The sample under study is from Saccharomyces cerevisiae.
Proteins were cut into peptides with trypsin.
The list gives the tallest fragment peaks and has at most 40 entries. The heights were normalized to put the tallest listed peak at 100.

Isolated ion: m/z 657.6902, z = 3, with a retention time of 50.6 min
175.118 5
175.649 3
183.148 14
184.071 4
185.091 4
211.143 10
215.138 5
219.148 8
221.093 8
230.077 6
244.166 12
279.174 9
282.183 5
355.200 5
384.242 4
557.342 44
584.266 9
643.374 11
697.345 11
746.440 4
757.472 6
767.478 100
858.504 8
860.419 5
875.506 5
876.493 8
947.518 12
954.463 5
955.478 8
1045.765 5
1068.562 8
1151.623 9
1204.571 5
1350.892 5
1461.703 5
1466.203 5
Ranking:
* NDPSGILYSSGIPLPIATR (90%)
Precursor error: +0.7 ppm
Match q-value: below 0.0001
From protein: U3 small nucleolar RNA-associated protein 22 (UTP22, P53254)
Protein's organism: Saccharomyces cerevisiae
Observed mass: 1970.049 Da
Matched peaks:
y1: 175.118
int IP-CO: 183.148
int PS: 185.091
int IP: 211.143
b2: 230.077
y5++: 279.174
int PIA: 282.183
int PSGI: 355.200
y7++: 384.242
y5: 557.342
b6: 584.266
b7: 697.345
y7: 767.478
b8: 860.419
b12: 1204.571